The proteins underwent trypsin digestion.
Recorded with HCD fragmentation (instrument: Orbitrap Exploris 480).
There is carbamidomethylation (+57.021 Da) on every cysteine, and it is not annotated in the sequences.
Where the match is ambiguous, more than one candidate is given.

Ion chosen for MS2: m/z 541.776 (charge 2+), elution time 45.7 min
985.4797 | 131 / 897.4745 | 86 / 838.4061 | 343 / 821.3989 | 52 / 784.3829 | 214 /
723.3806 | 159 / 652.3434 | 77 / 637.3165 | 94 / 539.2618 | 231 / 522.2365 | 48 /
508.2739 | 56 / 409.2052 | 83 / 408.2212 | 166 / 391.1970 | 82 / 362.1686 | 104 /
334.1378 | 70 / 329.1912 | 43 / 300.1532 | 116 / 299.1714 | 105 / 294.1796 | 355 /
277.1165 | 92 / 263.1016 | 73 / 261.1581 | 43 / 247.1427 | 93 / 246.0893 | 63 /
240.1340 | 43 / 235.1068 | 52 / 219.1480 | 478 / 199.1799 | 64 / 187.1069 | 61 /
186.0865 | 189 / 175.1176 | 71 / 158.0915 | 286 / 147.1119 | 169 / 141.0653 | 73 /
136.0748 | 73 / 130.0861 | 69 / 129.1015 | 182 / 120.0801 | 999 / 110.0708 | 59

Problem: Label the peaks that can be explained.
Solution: 147.1119 is y1 +K; 294.1796 is y2 +F; 409.2052 is y3 +D; 508.2739 is y4 +V; 637.3165 is y5 +E; 784.3829 is y6 +F; 897.4745 is y7 +L; 186.0865 is b2 +NA; 299.1714 is b3 +L; 129.1015 is y1-H2O; 130.0861 is y1-NH3; 391.1970 is y3-H2O; 158.0915 is a2; 235.1068 is internal DF-CO; 261.1581 is internal LF; 263.1016 is internal DF; 277.1165 is internal FE; 120.0801 is immonium F

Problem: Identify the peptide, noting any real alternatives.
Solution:
  NALFEVDFK (prob. 99%)
Looks chimeric with: VFDAIMNFK [z=2] - 247.1427 is b2; 362.1686 is b3; 408.2212 is y3; 539.2618 is y4; 652.3434 is y5; 723.3806 is y6; 838.4061 is y7; 985.4797 is y8